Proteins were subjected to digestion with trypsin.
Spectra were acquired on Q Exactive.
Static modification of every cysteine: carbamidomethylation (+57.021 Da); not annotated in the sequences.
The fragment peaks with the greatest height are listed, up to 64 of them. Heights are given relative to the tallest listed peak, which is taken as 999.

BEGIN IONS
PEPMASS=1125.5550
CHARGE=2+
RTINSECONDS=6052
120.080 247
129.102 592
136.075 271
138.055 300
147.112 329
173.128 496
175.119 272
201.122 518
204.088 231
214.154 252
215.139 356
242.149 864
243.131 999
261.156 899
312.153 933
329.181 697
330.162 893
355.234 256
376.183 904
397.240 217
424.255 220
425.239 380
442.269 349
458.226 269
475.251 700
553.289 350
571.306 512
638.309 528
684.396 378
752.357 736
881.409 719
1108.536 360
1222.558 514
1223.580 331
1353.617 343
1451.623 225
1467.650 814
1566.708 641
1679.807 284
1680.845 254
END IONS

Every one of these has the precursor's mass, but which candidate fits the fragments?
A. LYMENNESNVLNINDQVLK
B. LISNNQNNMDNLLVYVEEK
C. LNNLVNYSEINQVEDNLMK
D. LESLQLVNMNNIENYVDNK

Pick D, LESLQLVNMNNIENYVDNK.

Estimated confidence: 99%
Peak annotations: y1-H2O (129.10); immonium Y (136.08); y1 (147.11); int SL-CO (173.13); int SL (201.12); int LQ-CO (214.15); a2 (215.14); int LQ (242.15); b2 (243.13); y2 (261.16); b3-H2O (312.15); int SLQ (329.18); b3 (330.16); int LQL (355.23); y3 (376.18); b4-H2O (425.24); int SLQL (442.27); y4-NH3 (458.23); y4 (475.25); b5-H2O (553.29); b5 (571.31); y5 (638.31); b6 (684.40); y6 (752.36); y7 (881.41); y9 (1108.54); y10 (1222.56); y11 (1353.62); y12 (1467.65); y13 (1566.71); y14 (1679.81)